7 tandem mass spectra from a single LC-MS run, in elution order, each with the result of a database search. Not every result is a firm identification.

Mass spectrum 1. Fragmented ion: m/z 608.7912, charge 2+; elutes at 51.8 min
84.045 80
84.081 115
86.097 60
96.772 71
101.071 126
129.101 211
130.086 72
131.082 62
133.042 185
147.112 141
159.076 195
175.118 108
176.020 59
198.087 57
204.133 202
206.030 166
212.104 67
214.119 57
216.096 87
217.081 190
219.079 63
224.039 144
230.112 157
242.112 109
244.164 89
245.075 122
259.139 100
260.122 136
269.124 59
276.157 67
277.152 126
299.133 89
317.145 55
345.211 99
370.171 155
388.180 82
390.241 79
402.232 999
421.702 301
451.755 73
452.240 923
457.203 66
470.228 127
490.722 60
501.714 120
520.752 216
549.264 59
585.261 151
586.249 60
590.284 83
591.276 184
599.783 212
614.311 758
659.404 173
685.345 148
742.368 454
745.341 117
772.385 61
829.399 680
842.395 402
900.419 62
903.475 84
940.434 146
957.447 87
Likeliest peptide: TGTQSGAPD(cam)PTK - tentative
Neutral mass: 1215.568 Da
Matched peaks:
84.045 80 Q-NH3 immonium
84.081 115 K-NH3 immonium
86.097 60 n/a
96.772 71 n/a
101.071 126 Q immonium
129.101 211 y1-H2O+
130.086 72 y1-NH3+
131.082 62 a2+
133.042 185 n/a
147.112 141 y1+
159.076 195 b2+
175.118 108 n/a
176.020 59 n/a
198.087 57 internal SGA-H2O
204.133 202 n/a
206.030 166 n/a
212.104 67 n/a
214.119 57 n/a
216.096 87 internal SGA
217.081 190 n/a
219.079 63 n/a
224.039 144 n/a
230.112 157 n/a
242.112 109 b3-H2O+
244.164 89 n/a
245.075 122 n/a
259.139 100 n/a
260.122 136 b3+
269.124 59 n/a
276.157 67 n/a
277.152 126 n/a
299.133 89 internal TQS-H2O
317.145 55 internal TQS
345.211 99 y3+
370.171 155 b4-H2O+
388.180 82 b4+
390.241 79 n/a
402.232 999 n/a
421.702 301 n/a
451.755 73 n/a
452.240 923 n/a
457.203 66 b5-H2O+
470.228 127 y9-H2O++
490.722 60 n/a
501.714 120 n/a
520.752 216 y10-H2O++
549.264 59 y11-H2O++
585.261 151 b7-H2O+
586.249 60 b7-NH3+
590.284 83 n/a
591.276 184 n/a
599.783 212 precursor-H2O++
614.311 758 y5+
659.404 173 n/a
685.345 148 y6+
742.368 454 y7+
745.341 117 n/a
772.385 61 n/a
829.399 680 y8+
842.395 402 n/a
900.419 62 n/a
903.475 84 n/a
940.434 146 y9-NH3+
957.447 87 n/a

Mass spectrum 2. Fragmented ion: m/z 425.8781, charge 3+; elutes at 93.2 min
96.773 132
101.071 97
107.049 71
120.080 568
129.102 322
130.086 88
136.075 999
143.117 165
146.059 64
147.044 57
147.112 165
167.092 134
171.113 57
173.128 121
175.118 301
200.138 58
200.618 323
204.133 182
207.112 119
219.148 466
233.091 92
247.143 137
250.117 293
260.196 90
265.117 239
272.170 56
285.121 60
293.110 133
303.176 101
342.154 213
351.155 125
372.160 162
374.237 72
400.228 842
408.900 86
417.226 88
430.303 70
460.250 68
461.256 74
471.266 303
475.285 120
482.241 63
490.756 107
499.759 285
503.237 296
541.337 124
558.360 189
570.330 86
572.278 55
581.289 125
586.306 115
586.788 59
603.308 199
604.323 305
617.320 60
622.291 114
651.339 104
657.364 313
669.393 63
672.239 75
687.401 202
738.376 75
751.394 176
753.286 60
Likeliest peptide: NYFH(cam)SVAPQR - leaning
Neutral mass: 1274.612 Da
Matched peaks:
96.773 132 n/a
101.071 97 Q immonium
107.049 71 n/a
120.080 568 F immonium
129.102 322 n/a
130.086 88 n/a
136.075 999 Y immonium
143.117 165 internal VA-CO
146.059 64 n/a
147.044 57 n/a
147.112 165 n/a
167.092 134 n/a
171.113 57 internal VA
173.128 121 n/a
175.118 301 y1+
200.138 58 n/a
200.618 323 y3++
204.133 182 n/a
207.112 119 n/a
219.148 466 n/a
233.091 92 n/a
247.143 137 n/a
250.117 293 a2+
260.196 90 n/a
265.117 239 n/a
272.170 56 n/a
285.121 60 n/a
293.110 133 n/a
303.176 101 y2+
342.154 213 internal FH(cam)
351.155 125 n/a
372.160 162 n/a
374.237 72 n/a
400.228 842 y3+
408.900 86 n/a
417.226 88 n/a
430.303 70 n/a
460.250 68 n/a
461.256 74 n/a
471.266 303 y4+
475.285 120 n/a
482.241 63 n/a
490.756 107 y8-H2O++
499.759 285 y8++
503.237 296 n/a
541.337 124 n/a
558.360 189 n/a
570.330 86 y5+
572.278 55 n/a
581.289 125 y9++
586.306 115 n/a
586.788 59 n/a
603.308 199 n/a
604.323 305 n/a
617.320 60 n/a
622.291 114 n/a
651.339 104 n/a
657.364 313 y6+
669.393 63 n/a
672.239 75 n/a
687.401 202 n/a
738.376 75 n/a
751.394 176 n/a
753.286 60 n/a

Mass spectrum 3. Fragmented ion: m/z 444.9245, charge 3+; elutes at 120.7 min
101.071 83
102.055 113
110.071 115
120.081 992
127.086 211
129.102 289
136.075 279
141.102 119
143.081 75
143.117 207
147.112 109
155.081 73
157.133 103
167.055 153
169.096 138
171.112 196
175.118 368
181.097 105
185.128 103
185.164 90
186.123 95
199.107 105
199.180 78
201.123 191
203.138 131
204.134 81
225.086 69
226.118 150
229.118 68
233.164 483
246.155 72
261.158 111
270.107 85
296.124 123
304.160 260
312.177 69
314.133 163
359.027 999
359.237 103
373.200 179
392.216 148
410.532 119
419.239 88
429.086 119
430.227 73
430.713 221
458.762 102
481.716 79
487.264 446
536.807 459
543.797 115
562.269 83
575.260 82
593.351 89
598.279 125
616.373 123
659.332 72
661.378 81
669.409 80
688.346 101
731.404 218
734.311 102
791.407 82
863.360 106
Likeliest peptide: FLVGK(cam)DGTVIAR - leaning
Neutral mass: 1331.752 Da
Matched peaks:
101.071 83 n/a
102.055 113 n/a
110.071 115 n/a
120.081 992 F immonium
127.086 211 n/a
129.102 289 n/a
136.075 279 n/a
141.102 119 n/a
143.081 75 n/a
143.117 207 n/a
147.112 109 n/a
155.081 73 n/a
157.133 103 n/a
167.055 153 n/a
169.096 138 n/a
171.112 196 n/a
175.118 368 y1+
181.097 105 n/a
185.128 103 n/a
185.164 90 n/a
186.123 95 n/a
199.107 105 n/a
199.180 78 n/a
201.123 191 n/a
203.138 131 n/a
204.134 81 n/a
225.086 69 n/a
226.118 150 n/a
229.118 68 n/a
233.164 483 a2+
246.155 72 y2+
261.158 111 b2+
270.107 85 n/a
296.124 123 n/a
304.160 260 n/a
312.177 69 n/a
314.133 163 n/a
359.027 999 n/a
359.237 103 y3+
373.200 179 n/a
392.216 148 n/a
410.532 119 n/a
419.239 88 n/a
429.086 119 n/a
430.227 73 n/a
430.713 221 n/a
458.762 102 y8++
481.716 79 n/a
487.264 446 n/a
536.807 459 y10++
543.797 115 n/a
562.269 83 n/a
575.260 82 n/a
593.351 89 y11++
598.279 125 n/a
616.373 123 y6+
659.332 72 n/a
661.378 81 n/a
669.409 80 n/a
688.346 101 n/a
731.404 218 y7+
734.311 102 n/a
791.407 82 n/a
863.360 106 n/a

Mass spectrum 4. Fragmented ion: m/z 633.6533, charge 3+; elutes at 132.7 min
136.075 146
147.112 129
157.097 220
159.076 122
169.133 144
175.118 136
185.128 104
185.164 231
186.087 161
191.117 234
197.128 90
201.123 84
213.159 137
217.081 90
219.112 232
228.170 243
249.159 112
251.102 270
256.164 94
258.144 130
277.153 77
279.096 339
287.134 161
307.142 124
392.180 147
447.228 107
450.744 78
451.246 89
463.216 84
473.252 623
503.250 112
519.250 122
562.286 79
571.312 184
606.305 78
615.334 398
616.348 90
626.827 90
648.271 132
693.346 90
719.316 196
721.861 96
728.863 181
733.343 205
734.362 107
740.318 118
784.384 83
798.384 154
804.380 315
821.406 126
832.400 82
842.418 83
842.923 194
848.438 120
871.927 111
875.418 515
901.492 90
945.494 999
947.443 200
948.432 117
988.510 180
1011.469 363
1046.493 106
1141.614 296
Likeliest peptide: GVTGQADEPVPGK(cam)WIC(cam)K - leaning
Neutral mass: 1897.938 Da
Matched peaks:
136.075 146 n/a
147.112 129 y1+
157.097 220 b2+
159.076 122 n/a
169.133 144 n/a
175.118 136 n/a
185.128 104 n/a
185.164 231 n/a
186.087 161 n/a
191.117 234 n/a
197.128 90 n/a
201.123 84 n/a
213.159 137 n/a
217.081 90 n/a
219.112 232 n/a
228.170 243 n/a
249.159 112 n/a
251.102 270 n/a
256.164 94 n/a
258.144 130 b3+
277.153 77 n/a
279.096 339 n/a
287.134 161 internal TGQ
307.142 124 y2+
392.180 147 n/a
447.228 107 n/a
450.744 78 n/a
451.246 89 n/a
463.216 84 n/a
473.252 623 y7++
503.250 112 n/a
519.250 122 n/a
562.286 79 n/a
571.312 184 y9++
606.305 78 y4+
615.334 398 n/a
616.348 90 n/a
626.827 90 y10-H2O++
648.271 132 n/a
693.346 90 y11++
719.316 196 n/a
721.861 96 n/a
728.863 181 y12++
733.343 205 n/a
734.362 107 n/a
740.318 118 b8-H2O+
784.384 83 y13-NH3++
798.384 154 n/a
804.380 315 n/a
821.406 126 y14++
832.400 82 n/a
842.418 83 n/a
842.923 194 n/a
848.438 120 y6+
871.927 111 y15++
875.418 515 n/a
901.492 90 n/a
945.494 999 y7+
947.443 200 n/a
948.432 117 n/a
988.510 180 n/a
1011.469 363 n/a
1046.493 106 n/a
1141.614 296 y9+

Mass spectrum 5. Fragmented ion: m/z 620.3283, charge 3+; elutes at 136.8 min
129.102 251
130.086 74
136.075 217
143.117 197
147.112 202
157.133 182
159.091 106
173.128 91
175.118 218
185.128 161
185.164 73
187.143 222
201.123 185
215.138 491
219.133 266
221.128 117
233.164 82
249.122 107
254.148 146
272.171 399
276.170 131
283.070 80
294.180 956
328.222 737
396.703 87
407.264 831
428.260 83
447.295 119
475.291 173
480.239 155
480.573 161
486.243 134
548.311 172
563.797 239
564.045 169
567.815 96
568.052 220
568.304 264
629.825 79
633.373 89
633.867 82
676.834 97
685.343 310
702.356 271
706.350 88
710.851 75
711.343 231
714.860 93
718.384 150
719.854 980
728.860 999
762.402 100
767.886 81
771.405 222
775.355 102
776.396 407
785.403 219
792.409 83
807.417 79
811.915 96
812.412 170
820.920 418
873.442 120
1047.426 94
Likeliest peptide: FTNTVHIK(cam)DGAQSIALS - doubtful or FTNTVH(cam)IKDGAQSIALS - doubtful
Same sequence; the site is what is uncertain.
Neutral mass: 1857.963 Da
Matched peaks, assuming the first:
129.102 251 n/a
130.086 74 n/a
136.075 217 n/a
143.117 197 n/a
147.112 202 n/a
157.133 182 n/a
159.091 106 n/a
173.128 91 n/a
175.118 218 n/a
185.128 161 n/a
185.164 73 n/a
187.143 222 n/a
201.123 185 y2-H2O+
215.138 491 n/a
219.133 266 y2+
221.128 117 a2+
233.164 82 n/a
249.122 107 b2+
254.148 146 n/a
272.171 399 n/a
276.170 131 n/a
283.070 80 n/a
294.180 956 n/a
328.222 737 n/a
396.703 87 n/a
407.264 831 n/a
428.260 83 n/a
447.295 119 n/a
475.291 173 n/a
480.239 155 n/a
480.573 161 n/a
486.243 134 n/a
548.311 172 n/a
563.797 239 n/a
564.045 169 n/a
567.815 96 n/a
568.052 220 n/a
568.304 264 n/a
629.825 79 n/a
633.373 89 n/a
633.867 82 n/a
676.834 97 b12-NH3++
685.343 310 b12++
702.356 271 n/a
706.350 88 n/a
710.851 75 n/a
711.343 231 n/a
714.860 93 n/a
718.384 150 n/a
719.854 980 b13-H2O++
728.860 999 b13++
762.402 100 n/a
767.886 81 n/a
771.405 222 n/a
775.355 102 n/a
776.396 407 b14-H2O++
785.403 219 b14++
792.409 83 n/a
807.417 79 n/a
811.915 96 b15-H2O++
812.412 170 b15-NH3++
820.920 418 b15++
873.442 120 n/a
1047.426 94 n/a

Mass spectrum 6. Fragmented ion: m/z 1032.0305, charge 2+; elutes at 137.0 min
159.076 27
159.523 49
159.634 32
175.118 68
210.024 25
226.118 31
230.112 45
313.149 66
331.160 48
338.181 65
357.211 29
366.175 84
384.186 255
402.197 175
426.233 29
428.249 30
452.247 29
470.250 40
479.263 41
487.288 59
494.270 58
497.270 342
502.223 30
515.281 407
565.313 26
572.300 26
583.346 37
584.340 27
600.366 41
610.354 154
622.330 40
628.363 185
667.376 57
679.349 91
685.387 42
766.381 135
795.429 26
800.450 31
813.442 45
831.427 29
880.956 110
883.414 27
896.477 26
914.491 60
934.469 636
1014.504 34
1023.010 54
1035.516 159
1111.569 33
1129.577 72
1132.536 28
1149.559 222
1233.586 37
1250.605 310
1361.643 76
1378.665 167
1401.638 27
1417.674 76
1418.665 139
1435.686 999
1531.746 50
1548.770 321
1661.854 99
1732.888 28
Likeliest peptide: SAATALIGQTNTPASGGAK(fo)YR - fairly confident
Modifications: formylation on K19 | Calculated mass: 2062.0443 Da | Cleavages seen: 17 of 20 | Neutral mass: 2062.046 Da | Residues whose order the peaks leave open: S1-A2, P13-A14, G17-A18
Matched peaks:
159.076 27 b2+
159.523 49 n/a
159.634 32 n/a
175.118 68 y1+
210.024 25 n/a
226.118 31 n/a
230.112 45 b3+
313.149 66 b4-H2O+
331.160 48 b4+
338.181 65 y2+
357.211 29 internal ATAL
366.175 84 n/a
384.186 255 b5-H2O+
402.197 175 b5+
426.233 29 n/a
428.249 30 n/a
452.247 29 n/a
470.250 40 n/a
479.263 41 n/a
487.288 59 a6+
494.270 58 y3+
497.270 342 b6-H2O+
502.223 30 n/a
515.281 407 b6+
565.313 26 n/a
572.300 26 n/a
583.346 37 n/a
584.340 27 n/a
600.366 41 a7+
610.354 154 b7-H2O+
622.330 40 y5+
628.363 185 b7+
667.376 57 b8-H2O+
679.349 91 y6+
685.387 42 b8+
766.381 135 y7+
795.429 26 b9-H2O+
800.450 31 n/a
813.442 45 b9+
831.427 29 y16++
880.956 110 n/a
883.414 27 n/a
896.477 26 b10-H2O+
914.491 60 b10+
934.469 636 y9+
1014.504 34 n/a
1023.010 54 precursor-H2O++
1035.516 159 y10+
1111.569 33 b12-H2O+
1129.577 72 b12+
1132.536 28 y11-NH3+
1149.559 222 y11+
1233.586 37 y12-NH3+
1250.605 310 y12+
1361.643 76 y13-NH3+
1378.665 167 y13+
1401.638 27 n/a
1417.674 76 y14-H2O+
1418.665 139 y14-NH3+
1435.686 999 y14+
1531.746 50 y15-NH3+
1548.770 321 y15+
1661.854 99 y16+
1732.888 28 y17+

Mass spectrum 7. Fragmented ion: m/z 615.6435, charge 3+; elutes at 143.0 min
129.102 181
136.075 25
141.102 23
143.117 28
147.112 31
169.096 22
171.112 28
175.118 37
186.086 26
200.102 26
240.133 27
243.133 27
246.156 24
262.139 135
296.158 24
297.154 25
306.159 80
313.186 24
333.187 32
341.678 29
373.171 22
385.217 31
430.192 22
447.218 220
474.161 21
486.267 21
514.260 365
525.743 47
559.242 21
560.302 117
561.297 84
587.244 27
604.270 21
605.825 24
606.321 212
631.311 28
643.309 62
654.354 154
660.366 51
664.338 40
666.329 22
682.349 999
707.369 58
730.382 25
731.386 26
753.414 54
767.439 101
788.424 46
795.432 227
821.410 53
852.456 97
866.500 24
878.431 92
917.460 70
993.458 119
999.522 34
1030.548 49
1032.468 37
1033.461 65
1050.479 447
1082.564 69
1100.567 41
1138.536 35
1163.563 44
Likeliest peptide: LGSQKGE(-h2o)IEADEAAM(ox)IGK - doubtful or LGS(-h2o)QKGEIEADEAAM(ox)IGK - doubtful
Same sequence; the site is what is uncertain.
Neutral mass: 1843.909 Da
Matched peaks, assuming the first:
129.102 181 y1-H2O+
136.075 25 n/a
141.102 23 n/a
143.117 28 a2+
147.112 31 y1+
169.096 22 n/a
171.112 28 b2+
175.118 37 n/a
186.086 26 n/a
200.102 26 n/a
240.133 27 b3-H2O+
243.133 27 internal IE
246.156 24 n/a
262.139 135 n/a
296.158 24 n/a
297.154 25 internal KGE(-h2o)
306.159 80 n/a
313.186 24 n/a
333.187 32 n/a
341.678 29 b7++
373.171 22 n/a
385.217 31 n/a
430.192 22 n/a
447.218 220 n/a
474.161 21 n/a
486.267 21 n/a
514.260 365 n/a
525.743 47 y10++
559.242 21 n/a
560.302 117 n/a
561.297 84 n/a
587.244 27 n/a
604.270 21 n/a
605.825 24 n/a
606.321 212 y6+
631.311 28 n/a
643.309 62 n/a
654.354 154 a7+
660.366 51 n/a
664.338 40 b7-H2O+
666.329 22 n/a
682.349 999 b7+
707.369 58 n/a
730.382 25 n/a
731.386 26 n/a
753.414 54 n/a
767.439 101 a8+
788.424 46 n/a
795.432 227 b8+
821.410 53 n/a
852.456 97 n/a
866.500 24 n/a
878.431 92 n/a
917.460 70 n/a
993.458 119 n/a
999.522 34 n/a
1030.548 49 n/a
1032.468 37 y10-H2O+
1033.461 65 n/a
1050.479 447 y10+
1082.564 69 n/a
1100.567 41 n/a
1138.536 35 n/a
1163.563 44 y11+

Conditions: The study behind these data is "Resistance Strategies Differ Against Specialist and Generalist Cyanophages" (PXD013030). Sample details: organism: Synechococcus; treatment: cyanophage infection. Protease: trypsin. MS2 spectra: HCD, acquired on Q Exactive.